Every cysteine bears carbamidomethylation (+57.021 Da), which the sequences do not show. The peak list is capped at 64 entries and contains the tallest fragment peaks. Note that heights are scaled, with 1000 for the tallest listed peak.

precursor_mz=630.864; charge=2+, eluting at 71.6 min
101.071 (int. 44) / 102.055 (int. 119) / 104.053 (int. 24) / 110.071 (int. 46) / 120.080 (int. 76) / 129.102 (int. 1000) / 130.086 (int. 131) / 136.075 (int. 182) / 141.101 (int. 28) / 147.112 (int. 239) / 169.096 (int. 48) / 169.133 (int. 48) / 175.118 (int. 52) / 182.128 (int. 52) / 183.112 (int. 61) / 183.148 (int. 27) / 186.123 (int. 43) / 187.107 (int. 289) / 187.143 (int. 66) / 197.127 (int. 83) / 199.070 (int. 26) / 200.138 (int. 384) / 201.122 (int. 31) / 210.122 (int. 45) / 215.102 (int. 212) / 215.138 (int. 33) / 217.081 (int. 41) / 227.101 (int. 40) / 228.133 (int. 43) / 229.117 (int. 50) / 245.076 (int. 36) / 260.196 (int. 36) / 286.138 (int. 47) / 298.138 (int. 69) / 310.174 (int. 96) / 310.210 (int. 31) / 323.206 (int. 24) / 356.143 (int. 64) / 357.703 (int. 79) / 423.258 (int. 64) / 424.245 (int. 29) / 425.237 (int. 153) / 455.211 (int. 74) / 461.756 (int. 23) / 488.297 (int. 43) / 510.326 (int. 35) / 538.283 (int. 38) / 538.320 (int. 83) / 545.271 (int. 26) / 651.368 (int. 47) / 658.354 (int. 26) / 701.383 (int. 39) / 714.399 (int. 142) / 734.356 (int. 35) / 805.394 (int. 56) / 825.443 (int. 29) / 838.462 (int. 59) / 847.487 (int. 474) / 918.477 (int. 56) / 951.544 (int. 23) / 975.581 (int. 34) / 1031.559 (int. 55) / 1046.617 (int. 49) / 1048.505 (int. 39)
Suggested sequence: DVAKPVIDLYK
Confidence in the match: confident
Mods: none
Theoretical neutral mass: 1259.7125 Da
Share of listed intensity explained: 58%
Cleavages seen: 8 of 10
From protein: GTP:AMP phosphotransferase AK3, mitochondrial (AK4, A0A671VDT3)
Residues: 175-185
Organism: Sparus aurata
Residues the ladder does not order: D1-V2, P5-V6
Explained peaks: y1 = 147.11, y2 = 310.17, y3 = 423.26, y4 = 538.28, y5 = 651.37, y7 = 847.49, y7^2 = 424.25, y8 = 975.58, y8^2 = 488.30, y9 = 1046.62, b2 = 215.10, b3 = 286.14, b8 = 838.46, b9 = 951.54, y1-H2O = 129.10, y1-NH3 = 130.09, a2 = 187.11, internal-PVI = 310.21, internal-PVID = 425.24, internal-PVIDL = 538.32, internal-PVIDLY = 701.38, imm Y = 136.08

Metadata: Biological source: Sparus aurata. Sample details: material: skin mucus; treatment: repeated net-handling. Peptides were produced with trypsin as the protease. Which instrument? Q Exactive.